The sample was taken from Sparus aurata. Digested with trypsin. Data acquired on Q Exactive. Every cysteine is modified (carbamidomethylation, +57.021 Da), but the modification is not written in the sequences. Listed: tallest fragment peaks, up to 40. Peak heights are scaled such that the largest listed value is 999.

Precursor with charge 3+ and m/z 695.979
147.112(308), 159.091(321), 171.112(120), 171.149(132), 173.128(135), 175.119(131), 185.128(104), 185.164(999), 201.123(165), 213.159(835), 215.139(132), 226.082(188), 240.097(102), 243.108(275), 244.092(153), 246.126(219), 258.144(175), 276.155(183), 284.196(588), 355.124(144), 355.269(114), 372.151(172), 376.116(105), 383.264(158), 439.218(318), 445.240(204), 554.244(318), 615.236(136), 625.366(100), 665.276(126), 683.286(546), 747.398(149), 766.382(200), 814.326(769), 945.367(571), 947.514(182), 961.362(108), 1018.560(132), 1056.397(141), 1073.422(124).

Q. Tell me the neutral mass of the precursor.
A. Neutral mass: 2084.915 Da; formula: (m/z − 1.00728) × 3.

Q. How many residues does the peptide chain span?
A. 17 residues in total.

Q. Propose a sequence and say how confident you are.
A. VLAVNQENEQM(+15.99)MEDYEK (highly likely)

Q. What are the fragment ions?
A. {"y1": 147.11, "y2": 276.16, "y3": 439.22, "y4": 554.24, "y5": 683.29, "y6": 814.33, "y7": 961.36, "b2": 213.16, "b3": 284.20, "b4": 383.26, "b6": 625.37, "y2-H2O": 258.14, "y5-H2O": 665.28, "a2": 185.16, "a4": 355.27, "int AV": 171.11, "int LA": 185.13, "int EN-H2O": 226.08, "int NQ": 243.11, "int EN": 244.09, "int NQE": 372.15, "int MED": 376.12}

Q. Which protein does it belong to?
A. Actinin alpha 4 (ACTN4, A0A671W9K9), residues 340 to 356.

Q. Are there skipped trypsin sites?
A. Zero missed sites.

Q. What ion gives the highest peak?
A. That's a2 at m/z 185.164, in other words the first 2 residues (VL), charge 1+, minus CO.

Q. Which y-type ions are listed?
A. y1, y2, y3, y4, y5, y6 and y7.